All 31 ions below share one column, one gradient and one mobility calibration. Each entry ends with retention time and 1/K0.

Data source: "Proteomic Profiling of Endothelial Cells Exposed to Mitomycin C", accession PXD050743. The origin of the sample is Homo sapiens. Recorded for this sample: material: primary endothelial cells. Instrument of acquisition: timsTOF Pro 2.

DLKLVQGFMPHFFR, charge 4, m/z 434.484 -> 1/K0 0.780, RT 55.9 min
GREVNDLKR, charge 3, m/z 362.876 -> 1/K0 0.698, RT 6.0 min
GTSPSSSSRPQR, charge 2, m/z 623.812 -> 1/K0 0.898, RT 5.3 min
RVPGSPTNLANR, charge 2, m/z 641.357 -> 1/K0 0.944, RT 10.9 min
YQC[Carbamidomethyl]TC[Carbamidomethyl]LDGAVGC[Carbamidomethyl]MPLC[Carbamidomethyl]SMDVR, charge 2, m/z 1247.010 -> 1/K0 1.258, RT 45.9 min
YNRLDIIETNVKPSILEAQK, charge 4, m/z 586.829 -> 1/K0 0.890, RT 38.7 min
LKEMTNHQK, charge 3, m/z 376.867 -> 1/K0 0.674, RT 5.1 min
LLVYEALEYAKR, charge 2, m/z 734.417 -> 1/K0 1.060, RT 40.8 min
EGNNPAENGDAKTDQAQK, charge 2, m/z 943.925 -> 1/K0 1.051, RT 6.0 min
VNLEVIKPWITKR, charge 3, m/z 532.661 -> 1/K0 0.798, RT 37.9 min
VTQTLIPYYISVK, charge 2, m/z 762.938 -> 1/K0 1.025, RT 48.8 min
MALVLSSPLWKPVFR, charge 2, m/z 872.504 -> 1/K0 1.176, RT 57.3 min
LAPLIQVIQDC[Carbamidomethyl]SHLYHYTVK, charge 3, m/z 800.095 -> 1/K0 1.003, RT 53.3 min
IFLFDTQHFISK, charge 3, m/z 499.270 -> 1/K0 0.803, RT 49.3 min
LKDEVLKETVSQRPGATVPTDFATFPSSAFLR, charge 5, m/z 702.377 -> 1/K0 1.005, RT 50.2 min
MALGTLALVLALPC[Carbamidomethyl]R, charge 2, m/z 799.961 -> 1/K0 1.157, RT 62.2 min
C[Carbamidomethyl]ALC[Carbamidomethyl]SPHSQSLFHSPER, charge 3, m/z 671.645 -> 1/K0 0.905, RT 18.5 min
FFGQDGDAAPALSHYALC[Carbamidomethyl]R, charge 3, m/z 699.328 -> 1/K0 0.997, RT 39.7 min
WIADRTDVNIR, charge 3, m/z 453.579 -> 1/K0 0.759, RT 21.7 min
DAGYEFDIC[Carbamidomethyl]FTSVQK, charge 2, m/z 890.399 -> 1/K0 1.064, RT 47.8 min
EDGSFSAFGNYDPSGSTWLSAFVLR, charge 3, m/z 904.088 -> 1/K0 1.108, RT 62.4 min
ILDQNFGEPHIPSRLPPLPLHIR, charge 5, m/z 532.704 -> 1/K0 0.852, RT 50.5 min
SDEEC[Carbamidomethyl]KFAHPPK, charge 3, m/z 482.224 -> 1/K0 0.739, RT 8.6 min
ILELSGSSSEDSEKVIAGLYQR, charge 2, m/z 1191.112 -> 1/K0 1.307, RT 43.7 min
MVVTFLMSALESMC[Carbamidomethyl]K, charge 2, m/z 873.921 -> 1/K0 1.093, RT 63.3 min
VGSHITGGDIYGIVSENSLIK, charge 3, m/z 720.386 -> 1/K0 0.993, RT 46.6 min
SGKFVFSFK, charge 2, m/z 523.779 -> 1/K0 0.842, RT 30.2 min
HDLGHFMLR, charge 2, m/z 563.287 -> 1/K0 0.892, RT 21.2 min
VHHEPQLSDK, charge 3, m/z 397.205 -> 1/K0 0.738, RT 6.3 min
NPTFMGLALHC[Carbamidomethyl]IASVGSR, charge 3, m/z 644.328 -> 1/K0 0.907, RT 54.4 min
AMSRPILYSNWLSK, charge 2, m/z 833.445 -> 1/K0 1.086, RT 39.3 min